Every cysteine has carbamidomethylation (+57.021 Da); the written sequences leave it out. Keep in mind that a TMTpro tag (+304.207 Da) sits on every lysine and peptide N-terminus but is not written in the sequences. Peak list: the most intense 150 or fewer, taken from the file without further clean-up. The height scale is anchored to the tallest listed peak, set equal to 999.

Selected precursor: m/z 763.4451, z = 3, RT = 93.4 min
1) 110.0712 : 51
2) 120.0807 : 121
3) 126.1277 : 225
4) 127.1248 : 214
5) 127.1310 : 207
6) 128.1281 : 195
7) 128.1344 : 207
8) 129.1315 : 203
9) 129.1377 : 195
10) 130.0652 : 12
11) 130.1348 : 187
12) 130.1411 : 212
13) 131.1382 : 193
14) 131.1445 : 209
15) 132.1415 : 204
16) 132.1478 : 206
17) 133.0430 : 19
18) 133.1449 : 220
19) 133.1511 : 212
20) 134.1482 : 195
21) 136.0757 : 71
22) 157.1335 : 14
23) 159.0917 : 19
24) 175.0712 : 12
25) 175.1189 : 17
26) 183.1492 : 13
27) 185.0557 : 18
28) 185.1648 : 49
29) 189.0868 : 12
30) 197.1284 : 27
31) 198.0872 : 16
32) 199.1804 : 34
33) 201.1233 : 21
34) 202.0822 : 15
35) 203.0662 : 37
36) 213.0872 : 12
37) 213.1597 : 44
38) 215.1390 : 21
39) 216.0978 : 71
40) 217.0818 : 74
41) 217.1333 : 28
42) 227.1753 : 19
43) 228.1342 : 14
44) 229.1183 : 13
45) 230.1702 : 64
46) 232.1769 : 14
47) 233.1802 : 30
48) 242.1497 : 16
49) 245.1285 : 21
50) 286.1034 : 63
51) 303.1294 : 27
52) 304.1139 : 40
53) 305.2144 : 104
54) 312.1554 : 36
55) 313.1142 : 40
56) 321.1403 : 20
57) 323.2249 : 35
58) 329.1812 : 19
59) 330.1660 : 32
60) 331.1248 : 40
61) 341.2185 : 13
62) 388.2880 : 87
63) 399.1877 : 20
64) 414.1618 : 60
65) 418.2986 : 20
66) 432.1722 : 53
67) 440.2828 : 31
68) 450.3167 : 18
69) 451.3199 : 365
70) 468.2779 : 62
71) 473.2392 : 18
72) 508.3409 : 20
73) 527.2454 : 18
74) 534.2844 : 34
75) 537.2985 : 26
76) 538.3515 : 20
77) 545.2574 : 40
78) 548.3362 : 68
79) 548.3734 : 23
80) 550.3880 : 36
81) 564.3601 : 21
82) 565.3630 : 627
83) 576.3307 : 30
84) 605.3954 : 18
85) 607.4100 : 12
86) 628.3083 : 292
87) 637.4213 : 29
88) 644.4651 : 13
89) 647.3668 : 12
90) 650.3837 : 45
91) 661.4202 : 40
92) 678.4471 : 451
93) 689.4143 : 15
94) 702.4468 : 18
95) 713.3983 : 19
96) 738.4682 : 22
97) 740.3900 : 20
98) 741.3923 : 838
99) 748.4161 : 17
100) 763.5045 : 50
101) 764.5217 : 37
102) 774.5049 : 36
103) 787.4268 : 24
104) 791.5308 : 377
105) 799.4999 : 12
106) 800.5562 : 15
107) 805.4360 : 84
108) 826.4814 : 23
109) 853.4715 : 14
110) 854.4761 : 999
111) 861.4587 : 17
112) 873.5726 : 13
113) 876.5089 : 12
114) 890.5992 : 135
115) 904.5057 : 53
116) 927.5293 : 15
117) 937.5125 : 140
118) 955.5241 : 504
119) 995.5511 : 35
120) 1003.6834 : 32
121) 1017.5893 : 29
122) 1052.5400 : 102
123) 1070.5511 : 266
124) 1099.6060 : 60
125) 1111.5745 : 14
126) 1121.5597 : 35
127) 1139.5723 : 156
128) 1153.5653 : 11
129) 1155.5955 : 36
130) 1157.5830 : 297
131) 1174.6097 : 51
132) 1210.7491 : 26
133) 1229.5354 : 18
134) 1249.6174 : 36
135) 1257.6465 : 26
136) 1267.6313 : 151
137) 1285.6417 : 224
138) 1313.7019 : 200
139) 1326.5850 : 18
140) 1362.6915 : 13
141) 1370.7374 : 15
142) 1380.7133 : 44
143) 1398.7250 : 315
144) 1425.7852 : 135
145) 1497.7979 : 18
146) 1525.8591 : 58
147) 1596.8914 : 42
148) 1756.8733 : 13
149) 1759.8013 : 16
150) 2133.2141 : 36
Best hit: YCILTDSQLVLLNK
Estimated confidence: confident
PTMs: only the fixed ones
Error: +1.2 ppm
Bonds covered: 13 of 13
Protein match: RAS protein activator like 2 (Rasal2, A0A8I6ABU3)
Protein's organism: Rattus norvegicus
Stretches of unproven order: none
Fragment annotation:
  451.3199 y(1)
  565.3630 y(2)
  678.4471 y(3)
  791.5308 y(4)
  890.5992 y(5)
  1003.6834 y(6)
  468.2779 b(1)
  628.3083 b(2)
  741.3923 b(3)
  854.4761 b(4)
  955.5241 b(5)
  1070.5511 b(6)
  1157.5830 b(7)
  1285.6417 b(8)
  1398.7250 b(9)
  1497.7979 b(10)
  548.3362 y(2)-NH3
  661.4202 y(3)-NH3
  774.5049 y(4)-NH3
  873.5726 y(5)-NH3
  937.5125 b(5)-H2O
  1052.5400 b(6)-H2O
  1139.5723 b(7)-H2O
  1267.6313 b(8)-H2O
  1380.7133 b(9)-H2O
  440.2828 a(1)
  713.3983 a(3)
  826.4814 a(4)
  927.5293 a(5)
  1257.6465 a(8)
  1370.7374 a(9)
  175.0712 int(DS-CO)
  185.0557 int(DS-H2O)
  185.1648 int(LV-CO)
  189.0868 int(TD-CO)
  197.1284 int(LT-H2O)
  198.0872 int(SQ-H2O)
  199.1804 int(IL-CO)
  203.0662 int(DS)
  213.1597 int(LV)
  215.1390 int(LT)
  216.0978 int(SQ)
  217.0818 int(TD)
  227.1753 int(IL)
  228.1342 int(LN)
  242.1497 int(QL)
  286.1034 int(TDS-H2O)
  304.1139 int(TDS)
  312.1554 int(LTD-H2O)
  313.1142 int(DSQ-H2O)
  329.1812 int(SQL)
  330.1660 int(LTD)
  331.1248 int(DSQ)
  341.2185 int(QLV)
  432.1722 int(TDSQ)
  133.0430 imm. C(cam)
  136.0757 imm. Y
  305.2144 tag ion
  126.1277 reporter
  127.1248 reporter
  127.1310 reporter
  128.1281 reporter
  128.1344 reporter
  129.1315 reporter
  129.1377 reporter
  130.1348 reporter
  130.1411 reporter
  131.1382 reporter
  131.1445 reporter
  132.1415 reporter
  132.1478 reporter
  133.1449 reporter
  133.1511 reporter
  134.1482 reporter

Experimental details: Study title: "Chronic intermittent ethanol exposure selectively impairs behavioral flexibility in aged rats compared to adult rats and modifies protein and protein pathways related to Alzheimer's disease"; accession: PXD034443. The biological source of the sample is Rattus norvegicus. Conditions of this sample: material: hippocampus; time: young adult (8 weeks old at start); tmt mix: ethanol gavage and water gavage rats; fraction: 15. The enzyme used for digestion was trypsin. The peptides were measured on Q Exactive HF.